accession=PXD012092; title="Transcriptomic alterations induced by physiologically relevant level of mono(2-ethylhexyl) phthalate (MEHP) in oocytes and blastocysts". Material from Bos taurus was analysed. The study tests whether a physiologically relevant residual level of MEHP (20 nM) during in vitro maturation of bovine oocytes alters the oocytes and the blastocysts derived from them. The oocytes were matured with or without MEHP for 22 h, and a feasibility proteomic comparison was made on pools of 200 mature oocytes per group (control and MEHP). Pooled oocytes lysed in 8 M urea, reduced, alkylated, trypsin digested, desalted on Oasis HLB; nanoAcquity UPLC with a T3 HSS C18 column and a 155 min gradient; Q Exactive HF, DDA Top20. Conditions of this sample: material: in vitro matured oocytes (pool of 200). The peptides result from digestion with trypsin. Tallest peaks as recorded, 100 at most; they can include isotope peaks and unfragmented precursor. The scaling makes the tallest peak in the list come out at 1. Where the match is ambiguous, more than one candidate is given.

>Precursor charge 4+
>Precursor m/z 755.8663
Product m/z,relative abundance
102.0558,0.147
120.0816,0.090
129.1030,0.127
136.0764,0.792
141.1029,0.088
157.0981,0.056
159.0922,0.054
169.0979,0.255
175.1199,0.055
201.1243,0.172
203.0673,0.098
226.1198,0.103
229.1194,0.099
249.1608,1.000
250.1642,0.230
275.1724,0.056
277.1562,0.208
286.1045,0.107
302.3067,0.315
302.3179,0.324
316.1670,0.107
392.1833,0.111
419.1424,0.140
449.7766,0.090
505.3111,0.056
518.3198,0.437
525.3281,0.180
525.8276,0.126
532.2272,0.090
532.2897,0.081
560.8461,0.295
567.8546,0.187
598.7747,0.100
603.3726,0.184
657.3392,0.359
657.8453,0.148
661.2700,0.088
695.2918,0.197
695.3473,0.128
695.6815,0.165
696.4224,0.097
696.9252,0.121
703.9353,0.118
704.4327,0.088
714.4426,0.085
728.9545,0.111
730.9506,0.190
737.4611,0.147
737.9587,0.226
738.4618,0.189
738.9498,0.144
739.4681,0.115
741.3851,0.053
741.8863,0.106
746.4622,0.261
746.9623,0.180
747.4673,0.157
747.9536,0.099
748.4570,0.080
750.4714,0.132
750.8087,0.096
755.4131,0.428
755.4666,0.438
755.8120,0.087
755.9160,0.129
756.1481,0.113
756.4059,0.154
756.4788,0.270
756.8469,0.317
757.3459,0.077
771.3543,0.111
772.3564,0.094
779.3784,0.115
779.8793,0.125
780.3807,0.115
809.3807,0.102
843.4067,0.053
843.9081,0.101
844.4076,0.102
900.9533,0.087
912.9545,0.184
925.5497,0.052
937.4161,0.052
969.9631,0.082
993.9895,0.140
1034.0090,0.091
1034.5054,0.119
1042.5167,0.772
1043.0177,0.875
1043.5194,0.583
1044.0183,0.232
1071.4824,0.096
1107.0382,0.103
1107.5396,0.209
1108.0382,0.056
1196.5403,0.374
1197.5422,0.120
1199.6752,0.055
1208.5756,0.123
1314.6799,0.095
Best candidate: YIDSTDLEPSTLQEDPVRYHEAWQK
Confidence: 0.99
Modifications: none; Elemental formula: C134H198N34O46; Bond coverage: 11 of 24; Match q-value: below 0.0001; Taxon: Bos taurus; Order taken from the database: Y1-I2, S4-D6, S10-L12, E14-D15, P16-E21, A22-W23, Q24-K25
Peaks accounted for: 102.0558 imm E, 129.1030 y_1-H2O, 136.0764 imm Y, 159.0922 imm W, 249.1608 a_2, 250.1642 a_2 M+1, 275.1724 y_2, 277.1562 b_2, 392.1833 b_3, 419.1424 internal DSTD, 532.2897 y_4, 657.3392 y_10^2+, 657.8453 y_10^2+ M+1, 695.2918 b_6, 695.3473 y_17^3+, 695.6815 y_17^3+ M+1, 779.3784 y_12^2+, 779.8793 y_12^2+ M+1, 780.3807 y_12^2+ M+2, 843.4067 y_13^2+, 843.9081 y_13^2+ M+1, 844.4076 y_13^2+ M+2, 937.4161 b_8, 993.9895 y_16^2+, 1034.0090 y_17-NH3^2+, 1034.5054 y_17-NH3^2+ M+1, 1042.5167 y_17^2+, 1043.0177 y_17^2+ M+1, 1043.5194 y_17^2+ M+2, 1044.0183 y_17^2+ M+3, 1107.0382 y_18^2+, 1107.5396 y_18^2+ M+1, 1108.0382 y_18^2+ M+2